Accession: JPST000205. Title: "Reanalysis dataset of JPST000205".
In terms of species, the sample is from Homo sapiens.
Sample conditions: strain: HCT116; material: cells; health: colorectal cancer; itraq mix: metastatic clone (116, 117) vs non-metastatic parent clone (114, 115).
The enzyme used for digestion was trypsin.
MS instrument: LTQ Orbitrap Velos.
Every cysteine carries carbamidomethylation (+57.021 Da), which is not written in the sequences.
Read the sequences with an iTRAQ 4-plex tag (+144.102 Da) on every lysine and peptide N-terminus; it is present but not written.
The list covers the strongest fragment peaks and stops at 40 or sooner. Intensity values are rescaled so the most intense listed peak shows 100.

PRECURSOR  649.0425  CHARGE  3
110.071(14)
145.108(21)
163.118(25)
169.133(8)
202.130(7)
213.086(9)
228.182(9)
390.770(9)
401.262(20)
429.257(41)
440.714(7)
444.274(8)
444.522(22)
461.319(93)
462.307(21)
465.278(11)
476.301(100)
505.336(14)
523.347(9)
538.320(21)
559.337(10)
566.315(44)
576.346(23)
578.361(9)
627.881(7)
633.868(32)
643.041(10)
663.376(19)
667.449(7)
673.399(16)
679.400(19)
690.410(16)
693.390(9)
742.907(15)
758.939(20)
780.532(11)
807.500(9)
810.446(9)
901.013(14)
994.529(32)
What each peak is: {"461.32": "y3+", "576.35": "y4+", "663.38": "y5+", "810.45": "y6+", "994.53": "y8+", "633.87": "y9++", "690.41": "y10++", "758.94": "y11++", "202.13": "b1+", "429.26": "b3+", "566.32": "b4+", "679.40": "b5+", "476.30": "b6++", "742.91": "b11++", "559.34": "b8-H2O++", "401.26": "a3+", "538.32": "a4+", "643.04": "precursor-H2O+++", "523.35": "int(HLK)", "110.07": "imm(H)", "145.11": "intact tag"}
Leading candidate: GNIHLKPSFSDGLK
Confidence in the match: firm, 99%
Alternatives: none in contention
PTMs: only the fixed ones
Formula: C80[13C]9H145N22[15N]3O23
Mass error: -5.2 ppm
Explained intensity: 72%
Bonds covered: 9 of 13
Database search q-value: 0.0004
Taxon: Homo sapiens
Measured neutral mass: 1944.106 Da
Residues the ladder does not order: N2-I3, P7-S8, G12-K14
Probable co-eluting peptide: KHLLPVTTADLSSK, 3+, precursor 648.06. Ions: y3+ 465.28, y4+ 578.36, b3+ 667.45, y5+ 693.39, b4+ 780.53